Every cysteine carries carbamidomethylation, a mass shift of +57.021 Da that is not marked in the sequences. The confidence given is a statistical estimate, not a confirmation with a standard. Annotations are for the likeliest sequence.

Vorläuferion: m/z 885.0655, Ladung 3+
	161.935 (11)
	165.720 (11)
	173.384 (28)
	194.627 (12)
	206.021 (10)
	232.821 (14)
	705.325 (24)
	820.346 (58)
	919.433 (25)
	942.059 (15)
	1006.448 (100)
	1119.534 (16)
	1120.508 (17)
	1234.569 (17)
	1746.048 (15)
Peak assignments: 705.325 = y7+, 820.346 = y8+, 1006.448 = y10+, 1119.534 = y11+, 1234.569 = y12+
Peptide candidates: {"GKNINAM[+15.9949]QLDTGCDISVDDDGSVGR": 0.60}
Observed mass: 2652.175 Da

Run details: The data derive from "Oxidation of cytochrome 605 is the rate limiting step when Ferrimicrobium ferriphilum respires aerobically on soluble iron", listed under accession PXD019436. The sample analysed here came from Ferrimicrobium acidiphilum DSM 19497. Recorded for this sample: strain: DSM 19497; material: cells. enzyme=trypsin. Which instrument and fragmentation? Orbitrap Fusion and HCD.